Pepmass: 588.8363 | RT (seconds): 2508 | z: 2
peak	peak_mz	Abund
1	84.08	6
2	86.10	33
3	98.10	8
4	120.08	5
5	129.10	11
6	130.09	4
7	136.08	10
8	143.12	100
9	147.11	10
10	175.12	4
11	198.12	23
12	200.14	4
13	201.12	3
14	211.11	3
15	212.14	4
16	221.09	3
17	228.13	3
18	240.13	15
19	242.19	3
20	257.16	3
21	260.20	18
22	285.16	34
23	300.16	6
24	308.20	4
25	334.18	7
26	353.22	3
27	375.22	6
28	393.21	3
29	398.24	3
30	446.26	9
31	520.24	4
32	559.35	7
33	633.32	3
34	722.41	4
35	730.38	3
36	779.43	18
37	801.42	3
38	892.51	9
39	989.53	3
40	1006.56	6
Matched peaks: 147.11 -> y1+ +K; 260.20 -> y2+ +L; 375.22 -> y3+ +D; 446.26 -> y4+ +A; 559.35 -> y5+ +L; 722.41 -> y6+ +Y; 779.43 -> y7+ +G; 892.51 -> y8+ +I; 1006.56 -> y9+ +N; 285.16 -> b2+ +[Carbamidomethyl]-LN; 398.24 -> b3+ +I; 129.10 -> y1-H2O+; 130.09 -> y1-NH3+; 242.19 -> y2-H2O+; 989.53 -> y9-NH3+; 143.12 -> a1+; 257.16 -> a2+; 200.14 -> int NI-CO; 221.09 -> int GY; 228.13 -> int NI; 300.16 -> int LAD; 334.18 -> int IGY; 84.08 -> imm K-NH3; 86.10 -> imm L/I; 136.08 -> imm Y
Proposed sequence: [Carbamidomethyl]-LNIGYLADLK
Confidence in the match: 0.85
Modifications: carbamidomethylation on the N-terminus
Elemental formula: C54H89N13O16
Mass error: +2.6 ppm
Share of listed intensity explained: 78%
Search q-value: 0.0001
Observed mass: 1175.658 Da

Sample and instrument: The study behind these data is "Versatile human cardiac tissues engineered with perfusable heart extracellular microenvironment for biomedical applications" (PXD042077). The sample originates from Sus scrofa domesticus. The sample: material: decellularized heart extracellular matrix hydrogel. The protein sample was treated with trypsin for digestion. The peptide ions were fragmented by HCD; the mass spectrometer was Q Exactive HF.